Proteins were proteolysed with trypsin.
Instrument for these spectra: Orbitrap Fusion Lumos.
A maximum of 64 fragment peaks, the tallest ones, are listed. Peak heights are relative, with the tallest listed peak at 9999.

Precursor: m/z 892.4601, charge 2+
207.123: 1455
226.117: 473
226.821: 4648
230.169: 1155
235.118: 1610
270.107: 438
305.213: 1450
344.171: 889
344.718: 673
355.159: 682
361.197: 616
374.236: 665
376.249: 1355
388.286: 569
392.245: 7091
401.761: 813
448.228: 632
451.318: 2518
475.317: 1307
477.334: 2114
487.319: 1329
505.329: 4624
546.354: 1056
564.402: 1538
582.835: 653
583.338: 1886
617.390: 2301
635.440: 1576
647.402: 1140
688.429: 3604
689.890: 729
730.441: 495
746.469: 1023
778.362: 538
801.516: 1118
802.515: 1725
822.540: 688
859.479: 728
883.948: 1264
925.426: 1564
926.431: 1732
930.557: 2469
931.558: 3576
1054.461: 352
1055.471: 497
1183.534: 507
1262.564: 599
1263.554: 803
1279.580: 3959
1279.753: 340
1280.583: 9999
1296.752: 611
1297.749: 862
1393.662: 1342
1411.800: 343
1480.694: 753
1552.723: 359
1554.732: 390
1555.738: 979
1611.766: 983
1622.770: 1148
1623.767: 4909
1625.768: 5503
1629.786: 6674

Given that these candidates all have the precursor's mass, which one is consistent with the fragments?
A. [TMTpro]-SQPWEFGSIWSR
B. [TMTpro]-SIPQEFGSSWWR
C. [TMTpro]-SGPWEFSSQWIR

Select B ([TMTpro]-SIPQEFGSSWWR).

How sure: 99%
What each peak is:
  305.213 whole tag
  344.171 y2-NH3
  355.159 internal PQE
  361.197 y2
  392.245 b1
  477.334 a2
  487.319 b2-H2O
  505.329 b2
  730.441 b4
  778.362 y6
  859.479 b5
  883.948 parent-NH3++
  925.426 y7
  926.431 y7 13C
  1054.461 y8
  1262.564 y10-NH3
  1279.580 y10
Another precursor seems to contribute: [TMTpro]-AVAAAIEPHVNPETFSVALK[TMTpro] [z=3] - y1 451.318, b2 475.317, b3 546.354, y2 564.402, b4 617.390, y3 635.440, b5 688.429, b6 801.516, b7 930.557